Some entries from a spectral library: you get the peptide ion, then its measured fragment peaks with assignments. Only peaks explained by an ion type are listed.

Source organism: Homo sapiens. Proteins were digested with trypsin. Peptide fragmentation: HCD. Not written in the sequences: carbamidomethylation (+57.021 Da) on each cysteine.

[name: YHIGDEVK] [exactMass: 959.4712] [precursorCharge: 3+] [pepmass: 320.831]
> 72.082 485 <immonium V>
> 74.061 41 <y(1)++>
> 84.045 318 <immonium E-H2O>
> 84.082 736 <immonium K-NH3>
> 86.097 956 <immonium L/I>
> 88.040 202 <immonium D>
> 101.108 36 <immonium K>
> 102.056 402 <immonium E>
> 110.072 499 <immonium H>
> 129.103 678 <y(1)-H2O+>
> 130.087 760 <y(1)-NH3+>
> 136.076 647 <immonium Y>
> 147.113 928 <y(1)+>
> 173.057 58 <internal GD>
> 179.111 93 <y(3)-H2O++>
> 217.082 38 <internal DE-CO>
> 223.156 126 <internal HI-CO>
> 228.172 45 <y(2)-H2O+>
> 245.078 67 <internal DE>
> 246.182 355 <y(2)+>
> 251.150 94 <internal HI>
> 273.135 110 <a(2)+>
> 301.130 1000 <b(2)+>
> 357.214 364 <y(3)-H2O+>
> 375.225 52 <y(3)+>
> 399.209 39 <y(7)++>
> 414.214 181 <b(3)+>
> 423.197 78 <internal HIGD>
> 471.236 90 <b(4)+>
> 490.251 69 <y(4)+>
> 547.273 60 <y(5)+>
> 586.263 92 <b(5)+>
Match probability: 0.99

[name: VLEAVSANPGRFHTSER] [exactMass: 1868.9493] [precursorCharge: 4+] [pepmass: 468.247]
> 131.082 40 <internal SA-CO>
> 143.119 132 <internal AV-CO>
> 155.082 53 <internal PG>
> 159.077 47 <internal SA>
> 171.113 64 <internal AV>
> 173.093 141 <internal EA-CO>
> 175.120 65 <y(1)+>
> 183.078 87 <internal EA-H2O>
> 185.166 1000 <a(2)+>
> 187.108 37 <internal VS>
> 201.088 232 <internal EA>
> 213.161 464 <b(2)+>
> 215.140 130 <internal LE-CO>
> 243.135 151 <internal LE>
> 273.120 38 <internal SAN>
> 282.147 75 <internal EAV-H2O>
> 300.156 49 <internal EAV>
> 314.172 79 <internal LEA>
> 342.204 67 <b(3)+>
> 362.853 74 <y(9)+++>
> 400.869 39 <y(10)+++>
> 401.202 46 <y(10)+++ isotope>
> 413.241 61 <b(4)+>
> 453.559 131 <y(12)+++>
> 486.581 100 <y(13)+++>
> 486.917 148 <y(13)+++ isotope>
> 492.241 58 <y(4)+>
> 495.251 57 <y(8)++>
> 510.261 129 <y(14)+++>
> 535.270 39 <y(9)-NH3++>
> 543.778 558 <y(9)++>
> 553.274 113 <y(15)+++>
> 553.610 129 <y(15)+++ isotope>
> 590.967 52 <y(16)+++>
> 591.304 68 <y(16)+++ isotope>
> 600.800 294 <y(10)++>
> 636.319 270 <y(11)++>
> 670.832 48 <y(12)-H2O++>
> 671.326 62 <y(12)-NH3++>
> 679.835 929 <y(12)++>
> 729.369 323 <y(13)++>
> 729.871 326 <y(13)++ isotope>
> 764.888 206 <y(14)++>
> 765.389 293 <y(14)++ isotope>
> 829.411 46 <y(15)++>
Match probability: 0.99

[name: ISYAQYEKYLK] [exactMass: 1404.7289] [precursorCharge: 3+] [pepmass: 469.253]
> 129.103 208 <y(1)-H2O+>
> 130.087 166 <y(1)-NH3+>
> 136.076 475 <immonium Y>
> 147.113 223 <y(1)+>
> 173.129 289 <a(2)+>
> 183.113 55 <b(2)-H2O+>
> 200.104 144 <internal AQ>
> 201.124 242 <b(2)+>
> 207.114 210 <internal YA-CO>
> 223.109 1000 <internal SY-CO>
> 235.108 77 <internal YA>
> 251.104 402 <internal SY>
> 260.198 97 <y(2)+>
> 322.141 113 <internal SYA>
> 363.169 103 <internal YAQ>
> 405.252 35 <y(3)-H2O+>
> 421.210 51 <internal YEK>
> 423.262 145 <y(3)+>
> 477.260 111 <y(7)-H2O++>
> 477.754 247 <y(7)-NH3++>
> 486.264 85 <y(7)++>
> 492.212 41 <internal AQYE>
> 521.784 321 <y(8)++>
> 534.297 36 <internal EKYL>
> 551.357 148 <y(4)+>
> 584.272 73 <internal YEKY>
> 603.317 245 <y(9)++>
> 638.323 35 <y(10)-NH3++>
> 646.833 524 <y(10)++>
> 680.400 176 <y(5)+>
> 843.463 516 <y(6)+>
> 953.511 53 <y(7)-H2O+>
> 954.499 181 <y(7)-NH3+>
> 971.521 238 <y(7)+>
> 1025.538 39 <y(8)-NH3+>
> 1042.562 415 <y(8)+>
> 1146.549 62 <b(9)+>
Match probability: 0.99